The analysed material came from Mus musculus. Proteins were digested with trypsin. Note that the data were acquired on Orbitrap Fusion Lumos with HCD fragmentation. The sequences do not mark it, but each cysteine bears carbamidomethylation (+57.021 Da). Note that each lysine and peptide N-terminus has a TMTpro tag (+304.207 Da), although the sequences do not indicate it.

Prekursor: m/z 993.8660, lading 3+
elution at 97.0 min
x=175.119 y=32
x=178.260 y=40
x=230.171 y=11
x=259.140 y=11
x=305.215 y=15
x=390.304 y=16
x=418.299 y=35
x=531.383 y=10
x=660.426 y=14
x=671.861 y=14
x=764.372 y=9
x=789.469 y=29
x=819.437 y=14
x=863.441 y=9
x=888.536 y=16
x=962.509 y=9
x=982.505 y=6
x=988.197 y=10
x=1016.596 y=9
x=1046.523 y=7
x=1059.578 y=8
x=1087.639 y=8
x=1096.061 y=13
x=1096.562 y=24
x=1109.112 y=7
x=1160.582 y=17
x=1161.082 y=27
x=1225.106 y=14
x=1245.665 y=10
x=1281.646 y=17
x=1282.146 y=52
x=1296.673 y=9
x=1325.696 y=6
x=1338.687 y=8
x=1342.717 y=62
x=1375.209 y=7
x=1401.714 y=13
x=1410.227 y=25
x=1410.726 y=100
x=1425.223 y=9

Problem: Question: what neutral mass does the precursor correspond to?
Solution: Evaluating 3 × (m/z − 1.00728) gives 2978.576 Da.

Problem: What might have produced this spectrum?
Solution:
#1 LLEEVQACFSRPPSVVVSCAGITR	firm, 99%

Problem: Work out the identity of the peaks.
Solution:
mz,ion
175.119,y1
764.372,y7
863.441,y8
962.509,y9
1245.665,y12
1342.717,y13
671.861,y13^2
982.505,y18^2
1046.523,y19^2
1096.061,y20^2
1160.582,y21^2
1225.106,y22^2
1281.646,y23^2
418.299,b1
531.383,b2
660.426,b3
789.469,b4
888.536,b5
1016.596,b6
1087.639,b7
819.437,b11^2
259.140,y2-17
1325.696,y13-17
390.304,a1
988.197,precursor-17^3
305.215,whole tag
1096.562,y20^2+i
1161.082,y21^2+i

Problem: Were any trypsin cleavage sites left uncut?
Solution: No site was missed.

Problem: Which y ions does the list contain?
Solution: y1, y7, y8, y9, y12, y13, y18, y19, y20, y21, y22 and y23.